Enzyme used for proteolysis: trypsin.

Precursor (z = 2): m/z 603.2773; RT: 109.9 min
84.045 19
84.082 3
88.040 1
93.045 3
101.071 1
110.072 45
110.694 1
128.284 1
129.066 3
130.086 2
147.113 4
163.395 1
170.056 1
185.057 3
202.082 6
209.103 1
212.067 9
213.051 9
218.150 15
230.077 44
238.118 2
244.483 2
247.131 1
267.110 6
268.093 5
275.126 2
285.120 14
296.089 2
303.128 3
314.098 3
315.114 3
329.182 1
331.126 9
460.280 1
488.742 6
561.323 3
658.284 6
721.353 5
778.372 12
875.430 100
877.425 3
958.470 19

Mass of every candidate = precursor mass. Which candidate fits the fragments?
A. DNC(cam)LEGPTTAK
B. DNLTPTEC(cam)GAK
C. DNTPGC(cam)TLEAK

It's C: DNTPGC(cam)TLEAK.

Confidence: 99%
Peaks accounted for: y1 at 147.113, y2 at 218.150, y4 at 460.280, y5 at 561.323, y6 at 721.353, y7 at 778.372, y8 at 875.430, y9²⁺ at 488.742, b2 at 230.077, b3 at 331.126, y1-NH3 at 130.086, y3-H2O at 329.182, y9-H2O at 958.470, b2-H2O at 212.067, b2-NH3 at 213.051, b3-NH3 at 314.098, a1 at 88.040, a2 at 202.082, a3 at 303.128, internal-PGC(cam) at 315.114, internal-PGC(cam)TLE at 658.284, E-H2O immonium at 84.045, K-NH3 immonium at 84.082